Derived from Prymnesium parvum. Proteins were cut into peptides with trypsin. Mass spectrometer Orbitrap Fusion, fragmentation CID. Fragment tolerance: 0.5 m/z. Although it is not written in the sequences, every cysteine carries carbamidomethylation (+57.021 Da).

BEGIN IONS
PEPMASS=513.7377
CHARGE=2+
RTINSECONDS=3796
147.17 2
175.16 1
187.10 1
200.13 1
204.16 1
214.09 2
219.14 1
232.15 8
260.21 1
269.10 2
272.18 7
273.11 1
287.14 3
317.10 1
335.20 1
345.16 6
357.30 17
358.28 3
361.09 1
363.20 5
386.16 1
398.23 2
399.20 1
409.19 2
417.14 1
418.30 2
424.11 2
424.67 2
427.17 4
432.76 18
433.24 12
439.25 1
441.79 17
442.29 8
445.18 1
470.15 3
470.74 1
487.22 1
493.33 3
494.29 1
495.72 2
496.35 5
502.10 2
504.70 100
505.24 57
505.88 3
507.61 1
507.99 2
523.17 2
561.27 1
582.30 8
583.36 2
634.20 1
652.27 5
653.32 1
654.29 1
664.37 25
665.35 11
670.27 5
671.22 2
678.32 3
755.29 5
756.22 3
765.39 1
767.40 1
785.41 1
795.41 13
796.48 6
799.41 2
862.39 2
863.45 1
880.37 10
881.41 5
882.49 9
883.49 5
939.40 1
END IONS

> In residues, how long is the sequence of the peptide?
A total of 9 residues.

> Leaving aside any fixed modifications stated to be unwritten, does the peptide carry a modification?
No.

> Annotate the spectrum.
357.30: y3 +PIK | 664.37: y5 +CF | 795.41: y6 +M | 882.49: y7 +S | 441.79: y7(2+) | 232.15: b3 +SGS | 363.20: b4 +M | 670.27: b6 +CF | 880.37: b8 +PI | 432.76: y7-18(2+) | 214.09: b3-18 | 345.16: b4-18 | 652.27: b6-18 | 862.39: b8-18 | 504.70: parent-18(2+) | 358.28: y3 iso1 | 653.32: b6-18 iso1 | 665.35: y5 iso1 | 671.22: b6 iso1 | 796.48: y6 iso1 | 863.45: b8-18 iso1 | 881.41: b8 iso1 | 883.49: y7 iso1

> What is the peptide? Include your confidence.
SGSMCFPIK 99%